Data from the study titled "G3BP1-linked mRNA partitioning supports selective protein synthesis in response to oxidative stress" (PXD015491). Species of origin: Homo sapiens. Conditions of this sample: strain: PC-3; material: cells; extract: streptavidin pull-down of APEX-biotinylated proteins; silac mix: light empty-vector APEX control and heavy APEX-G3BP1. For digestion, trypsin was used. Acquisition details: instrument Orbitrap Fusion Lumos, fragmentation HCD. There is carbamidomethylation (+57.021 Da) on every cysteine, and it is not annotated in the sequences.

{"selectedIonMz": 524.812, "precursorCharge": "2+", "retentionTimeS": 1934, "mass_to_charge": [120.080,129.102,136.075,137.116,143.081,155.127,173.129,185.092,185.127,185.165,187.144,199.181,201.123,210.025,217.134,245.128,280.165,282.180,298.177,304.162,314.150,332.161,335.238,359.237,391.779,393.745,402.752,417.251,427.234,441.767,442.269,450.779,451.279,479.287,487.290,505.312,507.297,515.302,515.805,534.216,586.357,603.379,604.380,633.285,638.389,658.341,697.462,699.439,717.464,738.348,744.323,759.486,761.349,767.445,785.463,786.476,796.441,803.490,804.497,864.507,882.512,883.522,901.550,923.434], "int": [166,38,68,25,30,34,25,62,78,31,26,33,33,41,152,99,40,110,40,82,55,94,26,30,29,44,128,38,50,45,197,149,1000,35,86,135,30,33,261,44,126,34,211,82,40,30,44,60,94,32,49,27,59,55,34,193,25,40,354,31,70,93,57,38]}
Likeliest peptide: R(+10)IQPVPYR(+10), 35%
Assignments: y1 (185.127); y7 (882.512); b4 (505.312); b5 (604.380); y3-H2O (427.234); p-H2O(2+) (515.805); immonium Y (136.075)